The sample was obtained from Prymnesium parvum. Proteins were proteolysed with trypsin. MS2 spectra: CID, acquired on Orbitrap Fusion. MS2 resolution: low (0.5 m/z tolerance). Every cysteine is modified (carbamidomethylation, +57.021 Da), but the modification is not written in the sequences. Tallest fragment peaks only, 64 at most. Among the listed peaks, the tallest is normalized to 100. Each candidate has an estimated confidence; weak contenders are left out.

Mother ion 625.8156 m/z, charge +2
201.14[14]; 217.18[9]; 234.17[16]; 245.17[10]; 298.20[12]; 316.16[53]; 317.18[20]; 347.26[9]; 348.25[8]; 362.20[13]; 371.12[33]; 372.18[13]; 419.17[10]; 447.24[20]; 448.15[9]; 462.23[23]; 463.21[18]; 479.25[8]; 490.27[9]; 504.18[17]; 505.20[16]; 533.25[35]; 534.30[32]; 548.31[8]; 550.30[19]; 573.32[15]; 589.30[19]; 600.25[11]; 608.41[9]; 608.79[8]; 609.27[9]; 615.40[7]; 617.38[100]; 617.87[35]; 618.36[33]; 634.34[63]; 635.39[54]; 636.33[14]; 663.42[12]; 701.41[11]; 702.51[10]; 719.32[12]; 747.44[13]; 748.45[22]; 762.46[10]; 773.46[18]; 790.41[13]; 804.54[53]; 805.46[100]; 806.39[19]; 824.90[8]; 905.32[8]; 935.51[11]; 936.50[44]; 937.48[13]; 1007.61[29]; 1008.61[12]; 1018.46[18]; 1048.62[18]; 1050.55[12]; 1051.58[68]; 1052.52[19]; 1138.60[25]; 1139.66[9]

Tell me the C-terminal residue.
Lysine, K.

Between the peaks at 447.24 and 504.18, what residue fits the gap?
A difference of 56.94 is observed; it matches glycine (G), residue mass 57.02.

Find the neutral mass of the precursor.
That works out to 1249.617 Da: (m/z − 1.00728) × 2.

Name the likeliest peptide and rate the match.
ISDMGLTADISK
How sure: almost certain, 99%

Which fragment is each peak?
234.17: y2
347.26: y3
462.23: y4
533.25: y5
634.34: y6
747.44: y7
804.54: y8
935.51: y9
1050.55: y10
201.14: b2
316.16: b3
447.24: b4
504.18: b5
298.20: b3-18
419.17: a4
589.30: a6

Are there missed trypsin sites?
No missed cleavages.

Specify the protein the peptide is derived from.
Protein kinase domain-containing protein (AB1Y20_012103, A0AB34IQ98), residues 283 to 294.

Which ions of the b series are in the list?
b2, b3, b4 and b5.

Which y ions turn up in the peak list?
y2, y3, y4, y5, y6, y7, y8, y9 and y10.